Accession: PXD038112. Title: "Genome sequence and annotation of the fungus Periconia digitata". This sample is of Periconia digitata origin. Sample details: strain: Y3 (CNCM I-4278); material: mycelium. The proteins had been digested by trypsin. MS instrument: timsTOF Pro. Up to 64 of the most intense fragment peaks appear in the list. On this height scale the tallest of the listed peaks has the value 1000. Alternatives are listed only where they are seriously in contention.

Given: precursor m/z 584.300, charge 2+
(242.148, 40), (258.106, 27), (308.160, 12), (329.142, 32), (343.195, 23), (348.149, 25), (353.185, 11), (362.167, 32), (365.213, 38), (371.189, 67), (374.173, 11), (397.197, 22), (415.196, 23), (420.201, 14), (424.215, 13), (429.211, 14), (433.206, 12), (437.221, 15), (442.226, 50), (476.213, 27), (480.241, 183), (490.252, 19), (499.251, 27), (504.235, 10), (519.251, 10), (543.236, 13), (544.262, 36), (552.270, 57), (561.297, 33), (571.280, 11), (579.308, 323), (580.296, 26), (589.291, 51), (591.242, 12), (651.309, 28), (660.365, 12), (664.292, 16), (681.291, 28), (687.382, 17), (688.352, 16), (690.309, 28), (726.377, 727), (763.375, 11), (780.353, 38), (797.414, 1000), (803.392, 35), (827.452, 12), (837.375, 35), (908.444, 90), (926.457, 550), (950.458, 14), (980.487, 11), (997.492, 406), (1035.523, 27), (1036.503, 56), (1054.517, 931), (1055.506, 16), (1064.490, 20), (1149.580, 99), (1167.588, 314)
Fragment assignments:
ion	m/z
y7	797.414
y10	1054.517
y6	726.377
y8	926.457
y9	997.492
y5	579.308
y4	480.241
y8-H2O	908.444
b4	371.189
y10-H2O	1036.503
b6	589.291
b5	442.226
b3	242.148
y3	365.213
b8	803.392
y5-H2O	561.297
int GAEA	329.142
int FVD	362.167
int GAE	258.106
y9++	499.251
a4	343.195
y9-H2O++	490.252
b7	688.352
b9	950.458
b5-H2O	424.215
int AFVD	433.206
a7	660.365
b6-H2O	571.280
b4-H2O	353.185
y10-NH3++	519.251
Leading candidate: LGAEAFVDFAK, almost certain, 99%
Chemical formula: C55H82N12O16; Calculated mass: 1166.5972 Da; Intensity explained: 83%; Bond coverage: 9 of 10; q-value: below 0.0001; Protein match: alcohol dehydrogenase (PDIGIT_LOCUS2029, A0A9W4U311); Residues: 216-226; Organism: Periconia digitata; Observed mass: 1166.585 Da; Residues whose order the peaks leave open: A10-K11